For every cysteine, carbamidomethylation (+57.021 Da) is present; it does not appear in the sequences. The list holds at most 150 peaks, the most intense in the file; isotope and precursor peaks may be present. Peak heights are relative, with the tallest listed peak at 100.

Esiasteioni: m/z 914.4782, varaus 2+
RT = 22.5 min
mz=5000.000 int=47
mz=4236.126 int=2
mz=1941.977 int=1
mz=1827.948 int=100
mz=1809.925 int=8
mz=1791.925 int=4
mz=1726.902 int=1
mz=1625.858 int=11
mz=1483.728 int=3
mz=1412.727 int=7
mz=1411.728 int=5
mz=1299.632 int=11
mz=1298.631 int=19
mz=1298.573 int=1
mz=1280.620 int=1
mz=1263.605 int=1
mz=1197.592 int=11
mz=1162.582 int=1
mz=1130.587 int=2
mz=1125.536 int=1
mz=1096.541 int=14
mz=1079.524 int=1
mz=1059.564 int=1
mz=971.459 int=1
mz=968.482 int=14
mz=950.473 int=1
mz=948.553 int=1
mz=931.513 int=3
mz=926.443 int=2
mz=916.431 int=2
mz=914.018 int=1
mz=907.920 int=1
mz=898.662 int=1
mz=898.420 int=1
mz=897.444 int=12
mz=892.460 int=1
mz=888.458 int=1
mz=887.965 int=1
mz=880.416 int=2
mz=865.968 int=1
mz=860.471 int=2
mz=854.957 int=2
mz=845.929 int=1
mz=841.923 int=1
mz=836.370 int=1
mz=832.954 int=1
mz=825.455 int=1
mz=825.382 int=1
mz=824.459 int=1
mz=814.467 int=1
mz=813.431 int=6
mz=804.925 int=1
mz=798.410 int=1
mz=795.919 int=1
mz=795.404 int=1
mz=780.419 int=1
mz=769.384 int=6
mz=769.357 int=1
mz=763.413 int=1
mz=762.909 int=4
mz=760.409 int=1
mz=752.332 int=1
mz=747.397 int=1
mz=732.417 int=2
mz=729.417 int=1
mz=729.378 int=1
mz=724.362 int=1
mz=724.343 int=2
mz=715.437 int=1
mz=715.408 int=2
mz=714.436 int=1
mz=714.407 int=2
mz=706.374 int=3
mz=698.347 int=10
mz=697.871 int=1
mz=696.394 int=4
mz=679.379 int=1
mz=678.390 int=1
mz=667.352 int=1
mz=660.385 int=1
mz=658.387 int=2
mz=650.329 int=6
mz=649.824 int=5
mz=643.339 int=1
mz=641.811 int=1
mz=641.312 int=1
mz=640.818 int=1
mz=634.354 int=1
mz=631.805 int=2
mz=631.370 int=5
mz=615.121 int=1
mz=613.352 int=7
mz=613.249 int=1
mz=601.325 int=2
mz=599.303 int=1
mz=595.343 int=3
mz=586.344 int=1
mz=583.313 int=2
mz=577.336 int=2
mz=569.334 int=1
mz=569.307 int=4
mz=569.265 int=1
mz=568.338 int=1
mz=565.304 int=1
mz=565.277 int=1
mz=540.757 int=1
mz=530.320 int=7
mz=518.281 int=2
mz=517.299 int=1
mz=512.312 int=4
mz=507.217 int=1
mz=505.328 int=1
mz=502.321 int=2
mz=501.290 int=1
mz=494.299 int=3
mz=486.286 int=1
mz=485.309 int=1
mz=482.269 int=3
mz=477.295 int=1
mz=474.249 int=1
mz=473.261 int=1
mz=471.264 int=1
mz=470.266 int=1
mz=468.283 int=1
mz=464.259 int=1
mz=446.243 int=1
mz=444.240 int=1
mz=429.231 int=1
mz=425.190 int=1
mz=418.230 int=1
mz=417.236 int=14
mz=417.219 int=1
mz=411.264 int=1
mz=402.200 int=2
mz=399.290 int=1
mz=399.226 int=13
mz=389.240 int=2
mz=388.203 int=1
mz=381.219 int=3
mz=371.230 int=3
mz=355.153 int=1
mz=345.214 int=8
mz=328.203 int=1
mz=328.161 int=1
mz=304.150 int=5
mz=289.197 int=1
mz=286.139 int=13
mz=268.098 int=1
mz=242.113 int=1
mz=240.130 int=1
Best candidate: TTTIITTQAQAESHPTK
Match probability: 0.99
Elemental formula: C77H130N22O29
Calculated monoisotopic mass: 1826.9374 Da
Mass error: +2.4 ppm
Share of listed intensity explained: 70%
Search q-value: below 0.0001
Measured neutral mass: 1826.942 Da
Order not fixed by the main ion series: P15-K17
Assignments: {"286.139": "b3-H2O", "304.150": "b3", "328.161": "internal QAQ", "345.214": "y3", "389.240": "a4", "399.226": "b4-H2O", "402.200": "internal TTQA", "417.236": "b4", "464.259": "y4-H2O", "482.269": "y4", "502.321": "a5", "512.312": "b5-H2O", "530.320": "b5", "569.307": "y5", "599.303": "y11++", "613.352": "b6-H2O", "631.370": "b6", "640.818": "y12-H2O++", "649.824": "y12++", "650.329": "y12++ isotope", "698.347": "y6", "706.374": "y13++", "714.407": "b7-H2O", "715.408": "b7-H2O isotope", "732.417": "b7", "762.909": "y14++", "763.413": "y14++ isotope", "769.384": "y7", "804.925": "y15-NH3++", "813.431": "y15++", "854.957": "y16-H2O++", "860.471": "b8", "880.416": "y8-NH3", "897.444": "y8", "931.513": "b9", "950.473": "y9-H2O", "968.482": "y9", "1059.564": "b10", "1079.524": "y10-NH3", "1096.541": "y10", "1197.592": "y11", "1280.620": "y12-H2O", "1298.631": "y12", "1299.632": "y12 isotope", "1411.728": "y13", "1412.727": "y13 isotope", "1483.728": "b14", "1625.858": "y15", "1726.902": "y16", "1827.948": "precursor"}

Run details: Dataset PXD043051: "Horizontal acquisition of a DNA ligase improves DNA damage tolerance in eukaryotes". Species sampled: Adineta vaga. Cleaved with trypsin. Measured on timsTOF Pro.